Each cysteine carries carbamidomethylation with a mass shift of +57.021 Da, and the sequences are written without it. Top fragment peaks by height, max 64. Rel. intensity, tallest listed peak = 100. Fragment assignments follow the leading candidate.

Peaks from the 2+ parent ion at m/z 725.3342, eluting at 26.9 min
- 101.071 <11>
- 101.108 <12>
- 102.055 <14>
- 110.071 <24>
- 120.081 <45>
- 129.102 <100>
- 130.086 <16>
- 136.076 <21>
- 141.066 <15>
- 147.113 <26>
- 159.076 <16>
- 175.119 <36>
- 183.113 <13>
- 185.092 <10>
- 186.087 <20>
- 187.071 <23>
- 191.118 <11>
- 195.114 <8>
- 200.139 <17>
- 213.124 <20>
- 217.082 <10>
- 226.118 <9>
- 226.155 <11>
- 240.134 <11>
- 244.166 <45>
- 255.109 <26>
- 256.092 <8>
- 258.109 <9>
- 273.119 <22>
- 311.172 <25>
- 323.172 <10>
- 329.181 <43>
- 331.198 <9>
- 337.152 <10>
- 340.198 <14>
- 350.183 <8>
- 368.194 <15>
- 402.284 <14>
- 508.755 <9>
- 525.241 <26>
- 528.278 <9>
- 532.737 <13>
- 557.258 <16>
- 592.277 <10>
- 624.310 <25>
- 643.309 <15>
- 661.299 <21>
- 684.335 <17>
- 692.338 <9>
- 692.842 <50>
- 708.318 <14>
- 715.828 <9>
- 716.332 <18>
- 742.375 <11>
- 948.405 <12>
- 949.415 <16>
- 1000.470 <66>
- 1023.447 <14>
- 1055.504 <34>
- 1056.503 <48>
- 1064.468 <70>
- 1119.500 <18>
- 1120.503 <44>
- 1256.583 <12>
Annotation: 175.119 (y1+ +R); 1064.468 (y9+); 532.737 (y9++); 661.299 (y12++ +GSI); 186.087 (b2+ +QG); 273.119 (b3+ +S); 1000.470 (y9-CH4SO+); 255.109 (b3-H2O+); 256.092 (b3-NH3+); 368.194 (b4-H2O+); 101.071 (a1+); 716.332 (precursor-H2O++); 102.055 (immonium E)
Plausible peptides:
#1 QGSIPSTQEM(+15.99)EAR | 90%
Theoretical neutral mass: 1448.6566 Da
Precursor mass error: -1.9 ppm
Backbone bonds with an ion: 5 of 12
Residues whose order the peaks leave open: P5-A12

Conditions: The sample analysed here came from Homo sapiens. Sample details: strain: VCaP; material: prostate cancer cell line. Digestion: trypsin. These are HCD spectra acquired on Q Exactive Plus.